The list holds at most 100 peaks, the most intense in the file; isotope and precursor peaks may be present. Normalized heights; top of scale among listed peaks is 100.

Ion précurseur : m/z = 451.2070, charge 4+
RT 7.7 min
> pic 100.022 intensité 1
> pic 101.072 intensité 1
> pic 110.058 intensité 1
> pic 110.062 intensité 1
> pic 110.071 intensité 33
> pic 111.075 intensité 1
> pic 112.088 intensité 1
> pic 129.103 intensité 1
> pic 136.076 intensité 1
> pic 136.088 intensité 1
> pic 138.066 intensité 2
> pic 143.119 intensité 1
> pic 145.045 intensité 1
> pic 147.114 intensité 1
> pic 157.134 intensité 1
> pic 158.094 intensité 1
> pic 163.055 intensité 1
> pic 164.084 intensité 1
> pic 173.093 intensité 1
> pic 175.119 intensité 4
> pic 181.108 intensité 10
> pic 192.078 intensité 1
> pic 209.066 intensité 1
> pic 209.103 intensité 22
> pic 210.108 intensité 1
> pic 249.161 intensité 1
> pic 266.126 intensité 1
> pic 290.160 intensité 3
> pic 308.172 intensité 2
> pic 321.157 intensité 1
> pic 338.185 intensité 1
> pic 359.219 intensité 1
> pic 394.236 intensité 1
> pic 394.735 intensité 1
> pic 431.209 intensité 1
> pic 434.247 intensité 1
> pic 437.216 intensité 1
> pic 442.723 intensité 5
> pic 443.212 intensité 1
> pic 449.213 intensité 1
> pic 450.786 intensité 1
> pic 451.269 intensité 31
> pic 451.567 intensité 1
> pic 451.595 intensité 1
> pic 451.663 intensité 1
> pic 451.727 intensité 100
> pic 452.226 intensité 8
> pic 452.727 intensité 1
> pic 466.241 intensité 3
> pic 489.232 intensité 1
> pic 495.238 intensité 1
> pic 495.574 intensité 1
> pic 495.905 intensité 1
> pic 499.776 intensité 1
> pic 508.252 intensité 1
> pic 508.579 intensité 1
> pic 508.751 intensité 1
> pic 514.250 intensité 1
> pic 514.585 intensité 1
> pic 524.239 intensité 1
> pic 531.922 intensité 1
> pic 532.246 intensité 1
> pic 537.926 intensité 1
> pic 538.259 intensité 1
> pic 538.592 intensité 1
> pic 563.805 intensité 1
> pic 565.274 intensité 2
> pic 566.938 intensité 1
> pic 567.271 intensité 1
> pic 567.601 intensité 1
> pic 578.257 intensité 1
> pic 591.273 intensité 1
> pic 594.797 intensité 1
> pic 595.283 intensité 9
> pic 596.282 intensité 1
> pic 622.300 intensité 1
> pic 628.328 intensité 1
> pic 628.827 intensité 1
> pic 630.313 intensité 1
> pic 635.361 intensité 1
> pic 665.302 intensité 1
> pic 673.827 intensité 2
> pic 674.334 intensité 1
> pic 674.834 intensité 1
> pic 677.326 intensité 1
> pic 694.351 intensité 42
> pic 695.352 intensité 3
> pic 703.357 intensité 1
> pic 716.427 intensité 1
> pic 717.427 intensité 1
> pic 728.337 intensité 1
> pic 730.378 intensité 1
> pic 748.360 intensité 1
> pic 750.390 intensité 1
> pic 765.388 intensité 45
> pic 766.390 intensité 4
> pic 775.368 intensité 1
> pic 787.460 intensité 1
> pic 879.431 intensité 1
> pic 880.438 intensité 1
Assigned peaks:
y1: 147.11
y5: 635.36
y6: 750.39
y7: 879.43
y8++: 508.75
y10++: 594.80
y11++: 630.31
y12++: 673.83
y13+++: 495.24
y14+++: 514.25
y15+++: 537.93
y16+++: 566.94
y1-H2O: 129.10
y7-H2O++: 431.21
a2: 163.06
imm(H): 110.07
imm(R-NH3): 112.09
imm(H) isotope: 111.08
y13+++ isotope: 495.57
y13+++ 2nd isotope: 495.91
y14+++ isotope: 514.59
y15+++ isotope: 538.26
y15+++ 2nd isotope: 538.59
y16+++ isotope: 567.27
y16+++ 2nd isotope: 567.60
y12++ isotope: 674.33
y12++ 2nd isotope: 674.83
y7 isotope: 880.44
Peptide: CSAGHSAATHEDFNRAK (0.99)
Mods: none
Formula: C73H112N26O26S
Calculated mass: 1800.7962 Da
Mass error: +1.5 ppm
Matched intensity: 14%
Backbone bonds with an ion: 12 of 16
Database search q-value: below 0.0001
Source protein: N-acetylglucosamine-6-phosphate deacetylase (Amuc_0948, B2UQP5)
Location: 190-206
Probably mixed in: HAVEQYR (2+, m/z 451.73): y1 175.12, b2 209.10, b3 308.17, y2 338.19, b4 437.22, y3 466.24, b5 565.27, y4 595.28, y5 694.35, b6 728.34, y6 765.39

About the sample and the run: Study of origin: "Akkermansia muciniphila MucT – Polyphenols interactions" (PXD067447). Sample organism: Akkermansia muciniphila ATCC BAA-835. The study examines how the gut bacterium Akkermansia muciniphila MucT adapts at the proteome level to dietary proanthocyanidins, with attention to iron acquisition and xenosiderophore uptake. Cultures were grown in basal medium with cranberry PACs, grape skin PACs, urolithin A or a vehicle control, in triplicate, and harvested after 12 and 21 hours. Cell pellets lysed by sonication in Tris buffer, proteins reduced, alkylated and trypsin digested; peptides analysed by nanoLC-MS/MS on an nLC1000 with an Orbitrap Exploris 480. Experimental condition: strain: MucT (ATCC BAA-835); material: cells; medium: basal medium; treatment: vehicle control; time: 21 h. Enzymatic digestion was performed using trypsin. MS2 spectra: HCD, acquired on Orbitrap Exploris 480.